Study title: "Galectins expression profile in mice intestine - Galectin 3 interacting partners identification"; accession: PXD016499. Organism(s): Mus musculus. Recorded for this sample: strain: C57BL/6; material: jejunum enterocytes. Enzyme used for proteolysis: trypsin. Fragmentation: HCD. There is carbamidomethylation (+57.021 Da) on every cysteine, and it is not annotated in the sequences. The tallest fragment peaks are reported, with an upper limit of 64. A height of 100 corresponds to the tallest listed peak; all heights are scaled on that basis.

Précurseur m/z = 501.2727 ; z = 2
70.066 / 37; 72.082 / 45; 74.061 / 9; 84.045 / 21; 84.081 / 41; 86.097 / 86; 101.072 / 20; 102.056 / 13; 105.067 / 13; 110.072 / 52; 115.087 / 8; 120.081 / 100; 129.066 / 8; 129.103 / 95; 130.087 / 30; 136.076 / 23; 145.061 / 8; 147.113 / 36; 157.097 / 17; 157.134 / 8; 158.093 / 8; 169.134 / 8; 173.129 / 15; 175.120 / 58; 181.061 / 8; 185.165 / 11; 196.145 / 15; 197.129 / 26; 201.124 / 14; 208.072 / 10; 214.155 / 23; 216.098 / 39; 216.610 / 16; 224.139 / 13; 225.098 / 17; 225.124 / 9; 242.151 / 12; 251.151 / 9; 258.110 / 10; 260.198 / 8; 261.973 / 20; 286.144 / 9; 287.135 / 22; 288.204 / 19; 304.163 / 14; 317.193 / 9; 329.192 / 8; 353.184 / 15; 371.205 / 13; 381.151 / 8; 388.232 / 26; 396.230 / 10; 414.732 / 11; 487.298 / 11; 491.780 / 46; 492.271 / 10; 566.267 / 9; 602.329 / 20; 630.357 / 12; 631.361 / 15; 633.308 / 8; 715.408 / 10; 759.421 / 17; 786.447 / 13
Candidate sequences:
1. SQALDGAAIR (99%)
Theoretical neutral mass: 1000.5302 Da | Precursor error: +0.7 ppm | Intensity explained: 25% | Organism: Mus musculus | Observed mass: 1000.531 Da
Labelled peaks: y1 175.120, y2 288.204, y5 487.298, y6 602.329, y7 715.408, y8 786.447, b2 216.098, b3 287.135, y1-NH3 158.093, precursor-H2O²⁺ 492.271, imm(Q-NH3) 84.045, imm(L/I) 86.097, imm(Q) 101.072